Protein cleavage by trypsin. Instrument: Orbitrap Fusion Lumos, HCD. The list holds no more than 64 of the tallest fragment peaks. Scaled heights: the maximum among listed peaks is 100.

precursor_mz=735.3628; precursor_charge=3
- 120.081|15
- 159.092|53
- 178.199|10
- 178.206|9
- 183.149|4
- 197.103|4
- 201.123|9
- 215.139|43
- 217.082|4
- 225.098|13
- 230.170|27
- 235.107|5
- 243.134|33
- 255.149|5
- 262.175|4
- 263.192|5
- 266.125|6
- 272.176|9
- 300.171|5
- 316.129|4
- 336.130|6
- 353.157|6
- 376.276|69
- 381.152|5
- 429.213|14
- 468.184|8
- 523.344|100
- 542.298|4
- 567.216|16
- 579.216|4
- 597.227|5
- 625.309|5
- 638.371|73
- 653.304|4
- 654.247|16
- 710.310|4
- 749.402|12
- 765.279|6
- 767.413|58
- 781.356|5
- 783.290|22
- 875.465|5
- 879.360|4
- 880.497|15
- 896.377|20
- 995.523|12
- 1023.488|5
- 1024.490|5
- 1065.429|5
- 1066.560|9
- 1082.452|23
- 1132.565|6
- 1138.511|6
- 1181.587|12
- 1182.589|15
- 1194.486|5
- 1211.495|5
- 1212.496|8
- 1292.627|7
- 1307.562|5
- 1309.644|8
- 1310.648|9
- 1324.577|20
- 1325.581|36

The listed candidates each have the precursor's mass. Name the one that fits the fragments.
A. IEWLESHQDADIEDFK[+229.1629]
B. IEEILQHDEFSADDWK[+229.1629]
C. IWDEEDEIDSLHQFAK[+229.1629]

Answer: A
b and y ions with a match: 16 for A, 2 for B and 2 for C.

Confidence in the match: high, 99%
Ion assignments: 120.081 immonium F, 159.092 immonium W, 197.103 internal SH-CO, 215.139 a2+, 217.082 internal ES, 225.098 internal SH, 230.170 tag ion, 243.134 b2+, 262.175 y2++, 266.125 internal HQ, 272.176 internal WL-CO, 300.171 internal WL, 316.129 internal EW, 353.157 internal SHQ, 376.276 y1+, 381.152 internal HQD, 429.213 b3+, 468.184 internal SHQD, 523.344 y2+, 542.298 b4+, 638.371 y3+, 749.402 y4-H2O+, 767.413 y4+, 880.497 y5+, 995.523 y6+, 1023.488 b8+, 1024.490 b8+ 13C, 1066.560 y7+, 1138.511 b9+, 1181.587 y8+, 1182.589 y8+ 13C, 1292.627 y9-NH3+, 1307.562 b11-NH3+, 1309.644 y9+, 1310.648 y9+ 13C, 1324.577 b11+